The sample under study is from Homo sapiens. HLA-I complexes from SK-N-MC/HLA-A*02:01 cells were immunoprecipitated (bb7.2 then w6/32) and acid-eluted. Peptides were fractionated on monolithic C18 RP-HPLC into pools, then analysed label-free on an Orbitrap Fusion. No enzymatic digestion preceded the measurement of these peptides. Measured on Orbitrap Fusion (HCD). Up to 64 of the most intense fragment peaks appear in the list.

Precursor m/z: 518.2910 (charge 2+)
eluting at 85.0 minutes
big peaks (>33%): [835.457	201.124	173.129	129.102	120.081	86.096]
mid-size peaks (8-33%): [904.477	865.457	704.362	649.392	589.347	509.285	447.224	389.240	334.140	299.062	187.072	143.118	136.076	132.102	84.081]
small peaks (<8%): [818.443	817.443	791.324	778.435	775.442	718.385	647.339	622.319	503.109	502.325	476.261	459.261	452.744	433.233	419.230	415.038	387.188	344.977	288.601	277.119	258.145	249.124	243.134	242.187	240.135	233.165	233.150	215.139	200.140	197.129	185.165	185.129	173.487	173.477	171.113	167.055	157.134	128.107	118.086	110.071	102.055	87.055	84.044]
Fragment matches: a2 = 173.13, immonium L/I = 86.10, immonium F = 120.08, y7 = 835.46, b2 = 201.12, y1 = 132.10, immonium K-NH3 = 84.08, y3 = 389.24, int GEF = 334.14, y5 = 649.39, b8 = 904.48, int LG-CO = 143.12, int LGEF = 447.22, precursor-H2O^2 = 509.29, int GE = 187.07, b3 = 258.15, immonium E-H2O = 84.04, y2-H2O = 243.13, y4 = 502.33, int EF = 277.12, int LG = 171.11, b4 = 387.19, b3-H2O = 240.14, int EF-CO = 249.12, int IK = 242.19, immonium E = 102.06, b6 = 647.34, b7 = 775.44, y7-H2O = 817.44, b8^2 = 452.74, y6 = 778.44
ID: SLGEFIKEL
Confidence in the match: 99%
Competing matches: none
Modified residues: none; Calculated mass: 1034.5648 Da; Share of listed intensity explained: 69%; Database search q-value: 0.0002; From protein: Laminin subunit alpha-2 (LAMA2, P24043); Neutral mass: 1034.567 Da